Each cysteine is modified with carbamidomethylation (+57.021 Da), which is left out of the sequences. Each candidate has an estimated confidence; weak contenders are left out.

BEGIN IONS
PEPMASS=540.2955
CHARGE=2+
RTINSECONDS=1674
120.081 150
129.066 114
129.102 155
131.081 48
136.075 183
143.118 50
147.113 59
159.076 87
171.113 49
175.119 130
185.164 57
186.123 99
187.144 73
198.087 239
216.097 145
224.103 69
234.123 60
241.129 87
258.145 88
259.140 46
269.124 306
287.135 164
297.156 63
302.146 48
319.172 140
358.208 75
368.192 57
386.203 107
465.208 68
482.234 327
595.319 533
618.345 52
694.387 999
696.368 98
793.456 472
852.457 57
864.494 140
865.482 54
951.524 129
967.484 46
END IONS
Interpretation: GASAVVLYGSR
Estimated probability: 0.99
Mods: none | Molecular formula: C47H78N14O15 | Theoretical neutral mass: 1078.5771 Da | Error: -0.6 ppm | Explained intensity: 80% | Backbone bonds with an ion: 8 of 10 | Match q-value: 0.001 | Measured neutral mass: 1078.576 Da | Order not shown by the fragments: G1-A2, G9-S10
Marked peaks: b2 at 129.07, internal-AS-CO at 131.08, imm(Y) at 136.08, internal-AV-CO at 143.12, internal-AS at 159.08, internal-AV at 171.11, y1 at 175.12, b3-H2O at 198.09, b3 at 216.10, internal-SAV at 258.15, a4 at 259.14, b4-H2O at 269.12, b4 at 287.14, y3-NH3 at 302.15, y3 at 319.17, a5 at 358.21, b5-H2O at 368.19, b5 at 386.20, y4-NH3 at 465.21, y4 at 482.23, y5 at 595.32, y6 at 694.39, y7 at 793.46, y8 at 864.49, y9 at 951.52

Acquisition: Proteins were subjected to digestion with trypsin. The measurements used Q Exactive HF as the mass spectrometer and HCD for fragmentation.